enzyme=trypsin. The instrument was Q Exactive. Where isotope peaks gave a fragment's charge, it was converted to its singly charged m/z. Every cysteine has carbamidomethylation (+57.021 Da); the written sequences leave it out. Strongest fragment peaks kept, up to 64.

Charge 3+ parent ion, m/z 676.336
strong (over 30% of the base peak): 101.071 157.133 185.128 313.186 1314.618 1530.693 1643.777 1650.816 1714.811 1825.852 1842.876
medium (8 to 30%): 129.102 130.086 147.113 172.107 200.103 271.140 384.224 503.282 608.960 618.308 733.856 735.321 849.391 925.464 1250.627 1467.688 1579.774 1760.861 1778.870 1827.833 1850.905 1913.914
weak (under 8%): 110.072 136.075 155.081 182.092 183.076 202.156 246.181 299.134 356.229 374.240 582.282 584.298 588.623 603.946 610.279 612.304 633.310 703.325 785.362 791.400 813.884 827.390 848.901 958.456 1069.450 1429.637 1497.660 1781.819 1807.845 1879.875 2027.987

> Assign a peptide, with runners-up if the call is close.
LAQALTDM[Oxidation]RQQHDEQVK - firm

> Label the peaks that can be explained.
101.071 [imm. Q]; 110.072 [imm. H]; 129.102 [y1-H2O]; 130.086 [y1-NH3]; 147.113 [y1]; 157.133 [a2]; 172.107 [internal AQ-CO]; 185.128 [b2]; 200.103 [internal AQ]; 246.181 [y2]; 271.140 [internal AQA]; 313.186 [b3]; 356.229 [y3-H2O]; 374.240 [y3]; 384.224 [b4]; 503.282 [y4]; 584.298 [y9(2+)]; 618.308 [y5]; 813.884 [y13-NH3(2+)]; 827.390 [b14(2+)]; 848.901 [y14-H2O(2+)]; 849.391 [y14-NH3(2+)]; 1250.627 [y10-CH4SO]; 1314.618 [y10]; 1429.637 [y11]; 1530.693 [y12]; 1579.774 [y13-CH4SO]; 1643.777 [y13]; 1650.816 [y14-CH4SO]; 1714.811 [y14]; 1778.870 [y15-CH4SO]; 1781.819 [b15]; 1825.852 [y15-NH3]; 1842.876 [y15]; 1913.914 [y16]

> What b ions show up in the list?
b2, b3, b4, b14 and b15.

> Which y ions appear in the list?
y1, y2, y3, y4, y5, y9, y10, y11, y12, y13, y14, y15 and y16.

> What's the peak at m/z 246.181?
That peak, m/z 246.181, is y2: the last 2 residues (VK), charge 1+.